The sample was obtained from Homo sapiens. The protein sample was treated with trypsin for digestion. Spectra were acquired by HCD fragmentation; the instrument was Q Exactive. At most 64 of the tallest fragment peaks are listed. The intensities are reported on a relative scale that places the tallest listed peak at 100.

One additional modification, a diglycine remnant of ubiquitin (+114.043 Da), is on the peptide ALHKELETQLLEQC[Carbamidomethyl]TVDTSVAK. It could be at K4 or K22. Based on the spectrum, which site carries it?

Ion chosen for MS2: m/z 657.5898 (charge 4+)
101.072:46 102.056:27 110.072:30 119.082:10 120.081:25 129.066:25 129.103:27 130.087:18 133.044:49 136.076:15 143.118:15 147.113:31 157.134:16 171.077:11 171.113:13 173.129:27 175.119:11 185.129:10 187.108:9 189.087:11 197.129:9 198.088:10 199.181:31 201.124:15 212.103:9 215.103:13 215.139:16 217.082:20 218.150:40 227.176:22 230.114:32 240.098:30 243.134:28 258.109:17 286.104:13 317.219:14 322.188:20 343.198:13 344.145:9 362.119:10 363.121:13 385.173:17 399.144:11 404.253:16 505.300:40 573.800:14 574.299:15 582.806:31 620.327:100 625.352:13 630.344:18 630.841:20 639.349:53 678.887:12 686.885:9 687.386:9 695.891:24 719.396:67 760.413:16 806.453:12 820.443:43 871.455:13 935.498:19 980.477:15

The modification is located at K4, i.e. ALHK[GG]ELETQLLEQC[Carbamidomethyl]TVDTSVAK. When tested against y6 at 620.327, b10^2+ at 639.349 and y7 at 719.396, the placement at K4 holds and the placement at K22 does not.

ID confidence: firm, 99%
Peak labels: Q immonium at 101.072 | E immonium at 102.056 | H immonium at 110.072 | y1-18 at 129.103 | y1-17 at 130.087 | C(cam) immonium at 133.044 | int. VA-28 at 143.118 | y1 at 147.113 | a2 at 157.134 | int. TS-18 at 171.077 | int. VA at 171.113 | b2 at 185.129 | int. SV at 187.108 | int. TS at 189.087 | int. LL-28 at 199.181 | y2-17 at 201.124 | int. TQ-18 at 212.103 | int. VD at 215.103 | int. EL-28 at 215.139 | int. DT at 217.082 | y2 at 218.150 | int. LL at 227.176 | int. TQ at 230.114 | int. EQ-18 at 240.098 | int. EL at 243.134 | int. EQ at 258.109 | y3 at 317.219 | b3 at 322.188 | int. TQL at 343.198 | y4 at 404.253 | y5 at 505.300 | b9-18^2+ at 573.800 | b9-18^2+ iso1 at 574.299 | b9^2+ at 582.806 | y6 at 620.327 | b10-18^2+ at 630.344 | b10-17^2+ at 630.841 | b10^2+ at 639.349 | b11-18^2+ at 686.885 | b11-18^2+ iso1 at 687.386 | b11^2+ at 695.891 | y7 at 719.396 | b12^2+ at 760.413 | b6 at 806.453 | y8 at 820.443 | b7 at 935.498 | y9 at 980.477